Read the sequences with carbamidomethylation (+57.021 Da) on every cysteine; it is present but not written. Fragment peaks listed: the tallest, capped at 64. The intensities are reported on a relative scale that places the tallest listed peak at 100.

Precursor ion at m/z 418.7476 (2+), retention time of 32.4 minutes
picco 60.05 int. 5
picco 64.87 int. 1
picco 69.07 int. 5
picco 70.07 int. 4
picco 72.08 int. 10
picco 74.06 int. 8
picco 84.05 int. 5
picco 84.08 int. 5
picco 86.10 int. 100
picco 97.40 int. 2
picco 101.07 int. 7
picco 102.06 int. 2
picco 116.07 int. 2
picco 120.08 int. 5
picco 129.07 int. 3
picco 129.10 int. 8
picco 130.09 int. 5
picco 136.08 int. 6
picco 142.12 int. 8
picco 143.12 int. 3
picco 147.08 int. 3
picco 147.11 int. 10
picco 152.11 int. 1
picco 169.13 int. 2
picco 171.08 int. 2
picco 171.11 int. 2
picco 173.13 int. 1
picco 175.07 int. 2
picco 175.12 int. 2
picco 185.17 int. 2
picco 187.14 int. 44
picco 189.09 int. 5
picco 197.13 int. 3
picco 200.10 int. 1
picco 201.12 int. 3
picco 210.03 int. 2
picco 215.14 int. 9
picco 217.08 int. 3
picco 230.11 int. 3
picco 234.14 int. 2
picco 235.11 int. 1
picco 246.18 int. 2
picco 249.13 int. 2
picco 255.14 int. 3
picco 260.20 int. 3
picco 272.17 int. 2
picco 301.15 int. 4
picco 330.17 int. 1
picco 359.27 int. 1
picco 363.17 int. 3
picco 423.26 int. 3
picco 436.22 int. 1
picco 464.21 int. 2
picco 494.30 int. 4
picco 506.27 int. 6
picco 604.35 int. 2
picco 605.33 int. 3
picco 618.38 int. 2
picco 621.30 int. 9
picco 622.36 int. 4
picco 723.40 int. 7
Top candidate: ITQAYLK
Probability: 99%
Mods: none | Formula: C39H65N9O11 | Theoretical neutral mass: 835.4804 Da | Mass error: +0.3 ppm | Explained intensity: 69% | Bonds covered: 6 of 6 | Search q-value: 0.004 | Protein match: PDZ domain-containing protein (PLOB_00008707, A0ABN8QN86) | Residues: 96-102 | Neutral mass: 835.481 Da | Cleavage: one end was not made by the enzyme | Stretches of unproven order: none
Interpreted peaks: 86.10 Imm-L/I; 187.14 a2; 147.11 y1; 215.14 b2; 74.06 Imm-T; 129.10 y1-H2O; 723.40 y6; 101.07 Imm-Q; 136.08 Imm-Y; 130.09 y1-NH3; 84.05 Imm-Q-NH3; 84.08 Imm-K-NH3; 622.36 y5; 301.15 internal-TQA; 494.30 y4; 260.20 y2; 363.17 internal-QAY; 605.33 y5-NH3; 230.11 internal-TQ; 423.26 y3; 197.13 b2-H2O; 464.21 internal-TQAY; 235.11 internal-AY; 200.10 internal-QA

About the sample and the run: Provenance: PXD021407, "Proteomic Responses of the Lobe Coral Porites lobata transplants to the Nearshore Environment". Material from Porites lobata was analysed. Conditions of this sample: material: coral fragment; extract: host S9 post-mitochondrial protein fraction, tryptic digest. Peptides were generated by digestion with trypsin. The peptide ions were fragmented by HCD; the mass spectrometer was Q Exactive.